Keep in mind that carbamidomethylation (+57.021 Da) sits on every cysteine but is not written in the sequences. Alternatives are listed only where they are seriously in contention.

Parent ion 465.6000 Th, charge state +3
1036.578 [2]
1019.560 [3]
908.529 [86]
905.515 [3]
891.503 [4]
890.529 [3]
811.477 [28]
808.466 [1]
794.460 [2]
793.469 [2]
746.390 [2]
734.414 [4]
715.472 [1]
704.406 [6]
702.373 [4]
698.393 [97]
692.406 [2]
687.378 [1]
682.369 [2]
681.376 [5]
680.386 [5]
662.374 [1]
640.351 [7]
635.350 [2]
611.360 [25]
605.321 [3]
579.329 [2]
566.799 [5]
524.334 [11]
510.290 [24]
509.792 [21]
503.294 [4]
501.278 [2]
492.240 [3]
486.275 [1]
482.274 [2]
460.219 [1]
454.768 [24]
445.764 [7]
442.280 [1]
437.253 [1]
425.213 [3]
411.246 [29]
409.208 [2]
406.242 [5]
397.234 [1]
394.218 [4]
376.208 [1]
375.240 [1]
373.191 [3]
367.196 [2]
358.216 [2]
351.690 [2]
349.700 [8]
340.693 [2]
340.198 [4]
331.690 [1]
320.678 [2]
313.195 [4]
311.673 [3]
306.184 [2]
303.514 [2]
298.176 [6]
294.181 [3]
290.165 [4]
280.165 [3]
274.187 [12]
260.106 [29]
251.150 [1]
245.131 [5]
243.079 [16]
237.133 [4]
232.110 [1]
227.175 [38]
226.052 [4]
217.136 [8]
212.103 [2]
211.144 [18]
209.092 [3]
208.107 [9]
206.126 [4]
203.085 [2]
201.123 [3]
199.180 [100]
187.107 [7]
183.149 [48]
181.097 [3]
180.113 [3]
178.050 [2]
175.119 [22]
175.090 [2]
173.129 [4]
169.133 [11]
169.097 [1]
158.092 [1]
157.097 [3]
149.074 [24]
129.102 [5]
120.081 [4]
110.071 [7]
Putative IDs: {"LLMQPLSSIHVR isolated at M+1": 0.80, "LLMQ[Deamidated]PLSSIHVR": 0.05}
Protein match: Telomere-associated protein RIF1 (RIF1, Q5UIP0)
Organism: Homo sapiens
Observed mass: 1393.778 Da (M+1 peak)
Interpreted peaks for the leading candidate:
110.071	immonium H
158.092	y1-NH3
173.129	int LS-CO
175.119	y1
183.149	int PL-CO
199.180	a2
201.123	int LS
206.126	y3^2
211.144	int PL
217.136	int LM-CO
227.175	b2
232.110	int MQ-CO
237.133	int HV
245.131	int LM
251.150	int IH
260.106	int MQ
274.187	y2
280.165	int PLS-H2O
298.176	int PLS
306.184	y5^2
340.693	y6-H2O^2
349.700	y6^2
358.216	b3
373.191	int LMQ
394.218	y3-NH3
397.234	y7-H2O^2
406.242	y7^2
411.246	y3
425.213	int SSIH
437.253	int SIHV
445.764	y8-H2O^2
454.768	y8^2
486.275	b4
509.792	y9-H2O^2
510.290	y9-H2O^2 iso1
524.334	y4
611.360	y5
635.350	int PLSSIH
680.386	y6-H2O
698.393	y6
793.469	y7-H2O
811.477	y7
891.503	y8-NH3
908.529	y8
1019.560	y9-NH3
1036.578	y9

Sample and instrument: In terms of species, the sample is from Homo sapiens. Peptides were generated by digestion with trypsin. For these spectra the fragmentation method was HCD.